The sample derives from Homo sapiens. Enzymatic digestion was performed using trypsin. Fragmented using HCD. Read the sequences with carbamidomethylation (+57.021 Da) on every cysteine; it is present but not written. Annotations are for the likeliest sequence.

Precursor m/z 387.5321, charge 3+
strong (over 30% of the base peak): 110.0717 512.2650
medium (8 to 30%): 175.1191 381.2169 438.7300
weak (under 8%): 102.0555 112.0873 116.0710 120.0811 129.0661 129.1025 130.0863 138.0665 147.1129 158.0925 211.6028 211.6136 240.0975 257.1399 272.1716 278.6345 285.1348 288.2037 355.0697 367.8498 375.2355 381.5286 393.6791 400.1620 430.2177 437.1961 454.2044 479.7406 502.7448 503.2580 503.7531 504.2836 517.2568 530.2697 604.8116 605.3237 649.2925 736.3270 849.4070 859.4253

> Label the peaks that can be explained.
102.0555 imm E
110.0717 imm H
112.0873 imm R-NH3
120.0811 imm F
158.0925 y_1-NH3
175.1191 y_1
257.1399 a_2
278.6345 b_4++
285.1348 b_2
288.2037 y_2
375.2355 y_3
381.2169 y_6++
381.5286 precursor-H2O+++
393.6791 b_6++
400.1620 b_3
430.2177 y_7-NH3++
437.1961 b_7++
438.7300 y_7++
503.2580 y_8-H2O++
503.7531 y_8-NH3++
512.2650 y_8++
605.3237 y_5
859.4253 y_7-NH3

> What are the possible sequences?
HFN(deam)RTESLR (confidence 99%)

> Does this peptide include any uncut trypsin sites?
1, after R4.

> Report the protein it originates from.
Cyclic AMP-dependent transcription factor ATF-6 beta (ATF6B, Q99941), residues 503 to 511.

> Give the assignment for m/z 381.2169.
Peak at m/z 381.2169, assigned y_6++: the last 6 residues (RTESLR), charge 2+.

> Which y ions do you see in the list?
y1, y2, y3, y5, y6, y7 and y8.